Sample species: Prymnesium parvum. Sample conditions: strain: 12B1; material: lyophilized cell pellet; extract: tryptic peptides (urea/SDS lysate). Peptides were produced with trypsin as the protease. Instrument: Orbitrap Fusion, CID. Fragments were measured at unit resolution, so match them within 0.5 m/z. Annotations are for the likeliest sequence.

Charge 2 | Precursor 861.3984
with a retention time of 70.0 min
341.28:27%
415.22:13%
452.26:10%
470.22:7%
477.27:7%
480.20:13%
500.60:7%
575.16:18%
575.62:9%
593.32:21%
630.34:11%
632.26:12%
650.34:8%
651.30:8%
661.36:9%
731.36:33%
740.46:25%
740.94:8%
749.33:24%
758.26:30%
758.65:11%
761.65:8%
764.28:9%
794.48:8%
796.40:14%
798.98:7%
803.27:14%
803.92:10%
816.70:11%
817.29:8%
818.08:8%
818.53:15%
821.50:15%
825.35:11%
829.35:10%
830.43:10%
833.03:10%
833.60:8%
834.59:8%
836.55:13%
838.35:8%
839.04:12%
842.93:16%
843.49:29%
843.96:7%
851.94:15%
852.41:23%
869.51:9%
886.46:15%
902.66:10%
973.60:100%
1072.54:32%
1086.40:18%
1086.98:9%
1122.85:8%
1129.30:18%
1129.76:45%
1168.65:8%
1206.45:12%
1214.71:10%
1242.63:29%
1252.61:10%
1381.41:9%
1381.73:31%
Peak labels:
* 341.28 = y_3
* 470.22 = y_4
* 630.34 = y_5
* 758.26 = y_7
* 886.46 = y_8
* 973.60 = y_9
* 1072.54 = y_10
* 1129.76 = y_11
* 1242.63 = y_12
* 833.03 = y_16^2
* 480.20 = b_5
* 593.32 = b_6
* 650.34 = b_7
* 749.33 = b_8
* 836.55 = b_9
* 1252.61 = b_13
* 1381.73 = b_14
* 740.46 = y_7-H2O
* 869.51 = y_8-NH3
* 575.16 = b_6-H2O
* 632.26 = b_7-H2O
* 731.36 = b_8-H2O
* 818.53 = b_9-H2O
* 452.26 = a_5 or y_4-H2O
* 852.41 = precursor-H2O^2
Peptide candidates: {"GMGAYLGVSQGAC(cam)EPPK": 0.99}
Formula: C73H116N20O24S2
Explained intensity: 58%
Bonds covered: 10 of 16
Protein: Cytosol aminopeptidase domain-containing protein (AB1Y20_015781, A0AB34K1E9)